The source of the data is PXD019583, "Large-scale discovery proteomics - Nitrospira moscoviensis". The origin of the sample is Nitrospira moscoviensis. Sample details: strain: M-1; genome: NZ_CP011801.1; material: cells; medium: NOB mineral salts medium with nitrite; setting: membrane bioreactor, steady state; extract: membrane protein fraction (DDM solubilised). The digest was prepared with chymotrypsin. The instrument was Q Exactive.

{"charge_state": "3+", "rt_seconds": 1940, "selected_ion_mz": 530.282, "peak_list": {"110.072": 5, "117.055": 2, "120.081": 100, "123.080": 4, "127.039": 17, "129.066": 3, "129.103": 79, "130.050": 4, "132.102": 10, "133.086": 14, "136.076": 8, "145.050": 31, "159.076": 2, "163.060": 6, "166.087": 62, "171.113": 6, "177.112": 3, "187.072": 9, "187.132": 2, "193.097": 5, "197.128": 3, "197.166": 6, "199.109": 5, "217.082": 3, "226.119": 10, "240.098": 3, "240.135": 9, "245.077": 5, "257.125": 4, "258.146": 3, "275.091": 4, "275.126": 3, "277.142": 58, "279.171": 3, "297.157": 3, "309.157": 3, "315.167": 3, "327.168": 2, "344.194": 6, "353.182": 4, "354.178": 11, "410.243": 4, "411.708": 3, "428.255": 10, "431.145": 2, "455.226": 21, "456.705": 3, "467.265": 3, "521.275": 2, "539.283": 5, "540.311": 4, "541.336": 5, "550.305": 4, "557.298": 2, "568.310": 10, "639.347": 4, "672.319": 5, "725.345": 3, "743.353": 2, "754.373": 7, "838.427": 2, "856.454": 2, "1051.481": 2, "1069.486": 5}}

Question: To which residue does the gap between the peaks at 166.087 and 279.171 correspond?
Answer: A residue mass of 113.084, that of leucine or isoleucine (L/I), matches the observed gap of 113.084.

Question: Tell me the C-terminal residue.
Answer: Phenylalanine, i.e. F.

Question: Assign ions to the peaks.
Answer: 120.081 (imm(F)) | 166.087 (y1) | 171.113 (a2) | 199.109 (b2) | 279.171 (y2) | 297.157 (int(GEK-H2O)) | 309.157 (b3-H2O) | 315.167 (int(GEK)) | 327.168 (b3) | 354.178 (int(PQQ)) | 428.255 (int(GEKI)) | 431.145 (int(DEGE)) | 455.226 (b4) | 467.265 (int(PQQL)) | 550.305 (b5-H2O) | 568.310 (b5) | 639.347 (b6) | 754.373 (b7) | 1051.481 (b10-H2O) | 1069.486 (b10)

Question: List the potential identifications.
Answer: TPQQLADEGEKIIF
Probability: 99%

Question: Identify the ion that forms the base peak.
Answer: The identity of the m/z 120.081 peak is imm(F): the immonium ion of phenylalanine.

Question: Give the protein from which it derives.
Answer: Putative dihem cytochrome c (NITMOv2_3642, A0A0K2GGR8), residues 136 to 149.

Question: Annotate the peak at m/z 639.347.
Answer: m/z 639.347 = b6; the first 6 residues (TPQQLA), charge 1+.